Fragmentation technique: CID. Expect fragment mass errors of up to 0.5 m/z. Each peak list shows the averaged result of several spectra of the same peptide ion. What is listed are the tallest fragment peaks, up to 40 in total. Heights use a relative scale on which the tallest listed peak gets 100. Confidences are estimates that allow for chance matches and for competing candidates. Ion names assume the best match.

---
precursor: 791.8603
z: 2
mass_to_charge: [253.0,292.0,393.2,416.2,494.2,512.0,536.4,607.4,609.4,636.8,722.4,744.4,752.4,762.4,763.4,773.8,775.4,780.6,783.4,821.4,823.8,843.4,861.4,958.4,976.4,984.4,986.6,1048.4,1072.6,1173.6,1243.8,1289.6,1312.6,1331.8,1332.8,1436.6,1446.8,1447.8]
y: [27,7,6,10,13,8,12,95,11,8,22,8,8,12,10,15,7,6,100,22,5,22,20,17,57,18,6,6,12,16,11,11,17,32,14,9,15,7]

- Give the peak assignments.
  253.0 is b(2) | 393.2 is b(4)-H2O | 494.2 is b(5)-H2O | 536.4 is y(5) | 607.4 is y(6) | 722.4 is y(7) | 744.4 is b(7)-H2O | 762.4 is b(7) | 821.4 is y(8) | 843.4 is b(8)-H2O | 861.4 is b(8) | 958.4 is b(9)-H2O | 976.4 is b(9) | 984.4 is y(9) | 1243.8 is y(12) | 1289.6 is b(13) | 1312.6 is y(13)-H2O | 1436.6 is b(14)

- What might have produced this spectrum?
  {"HDSATSYVDAGNAFK": "99%"}

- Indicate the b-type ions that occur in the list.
  b2, b7, b8, b9, b13 and b14.

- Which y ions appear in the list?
  y5, y6, y7, y8, y9 and y12.

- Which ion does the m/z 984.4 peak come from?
  At m/z 984.4 the ion is y(9), which denotes the last 9 residues (YVDAGNAFK), charge 1+.